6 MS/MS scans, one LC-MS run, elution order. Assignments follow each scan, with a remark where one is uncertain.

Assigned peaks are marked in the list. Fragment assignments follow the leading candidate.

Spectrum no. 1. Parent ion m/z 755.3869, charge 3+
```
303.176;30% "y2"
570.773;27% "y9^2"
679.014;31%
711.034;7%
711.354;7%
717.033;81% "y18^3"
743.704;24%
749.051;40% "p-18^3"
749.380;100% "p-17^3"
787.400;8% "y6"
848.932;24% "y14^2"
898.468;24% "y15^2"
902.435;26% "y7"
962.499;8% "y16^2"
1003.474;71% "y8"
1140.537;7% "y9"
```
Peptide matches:
1) NPQQVKVESLHTDNQIEQR with an M+1 precursor | probable, 90%
Share of listed intensity explained: 87% | Neutral mass: 2263.139 Da (M+1 peak)

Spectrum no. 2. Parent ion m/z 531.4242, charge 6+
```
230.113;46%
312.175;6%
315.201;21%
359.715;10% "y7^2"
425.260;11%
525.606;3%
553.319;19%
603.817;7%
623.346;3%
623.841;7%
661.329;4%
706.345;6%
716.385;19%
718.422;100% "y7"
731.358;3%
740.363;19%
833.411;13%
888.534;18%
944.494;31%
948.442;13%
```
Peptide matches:
1) AETAM(ox)KDNIHFYEQLLENADDSVSAKAR with an M+1 precursor | uncertain, 55%
Neutral mass: 3182.502 Da (M+1 peak)

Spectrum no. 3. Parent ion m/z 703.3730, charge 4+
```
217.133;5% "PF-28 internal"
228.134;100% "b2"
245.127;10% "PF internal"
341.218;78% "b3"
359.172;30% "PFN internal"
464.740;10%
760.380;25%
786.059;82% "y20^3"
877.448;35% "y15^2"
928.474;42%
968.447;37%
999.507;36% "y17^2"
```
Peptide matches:
1) INLIPFNPFPHSGYERPSNNAIRR with an M+1 precursor | probable, 90%
Share of listed intensity explained: 77% | Neutral mass: 2809.463 Da (M+1 peak)

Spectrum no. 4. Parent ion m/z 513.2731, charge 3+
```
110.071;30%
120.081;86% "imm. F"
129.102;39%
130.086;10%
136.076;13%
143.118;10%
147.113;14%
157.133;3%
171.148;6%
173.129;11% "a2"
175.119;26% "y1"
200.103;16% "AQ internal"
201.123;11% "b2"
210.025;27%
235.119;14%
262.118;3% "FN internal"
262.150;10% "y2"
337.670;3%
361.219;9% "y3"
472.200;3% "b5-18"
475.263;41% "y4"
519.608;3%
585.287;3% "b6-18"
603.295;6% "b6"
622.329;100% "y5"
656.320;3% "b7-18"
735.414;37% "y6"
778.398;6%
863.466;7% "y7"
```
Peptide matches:
1) LSDSSIAQIFNVSR with an M+1 precursor | secure, 99%
Share of listed intensity explained: 68% | Neutral mass: 1536.797 Da (M+1 peak)

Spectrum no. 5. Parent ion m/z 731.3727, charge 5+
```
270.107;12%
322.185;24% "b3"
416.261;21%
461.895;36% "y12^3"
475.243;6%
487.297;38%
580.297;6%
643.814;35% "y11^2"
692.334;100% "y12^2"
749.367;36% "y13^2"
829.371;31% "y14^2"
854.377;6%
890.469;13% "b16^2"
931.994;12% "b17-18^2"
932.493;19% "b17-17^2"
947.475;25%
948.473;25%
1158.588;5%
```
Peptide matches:
1) AHILSGLLQEGERFDLTLC(cam)NPPFHASRDEATR with an M+2 precursor | uncertain, 60%
Neutral mass: 3651.827 Da (M+2 peak)

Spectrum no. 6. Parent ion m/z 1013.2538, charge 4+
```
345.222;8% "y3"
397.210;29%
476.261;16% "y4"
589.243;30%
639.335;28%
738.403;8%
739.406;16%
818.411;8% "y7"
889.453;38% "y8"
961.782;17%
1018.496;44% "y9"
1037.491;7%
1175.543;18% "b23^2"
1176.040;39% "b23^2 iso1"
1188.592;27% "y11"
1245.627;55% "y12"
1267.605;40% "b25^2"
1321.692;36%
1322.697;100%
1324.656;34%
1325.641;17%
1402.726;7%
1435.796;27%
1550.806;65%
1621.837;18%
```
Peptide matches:
1) GVAYPDTC(cam)VGTDSHTPHVDALGVIAIGVGGLEAENVMLGR with an M+2 precursor | uncertain, 60%
Neutral mass: 4048.986 Da (M+2 peak)

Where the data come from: The origin of the sample is Pseudomonas putida KT2440. The sample: strain: PaW85 (KT2440 isogenic); material: whole cells; genotype: wild type; medium: M9 glucose + casamino acids; time: mid-log phase. Digestion of the proteins employed trypsin. The mass spectrometer was LTQ Orbitrap XL.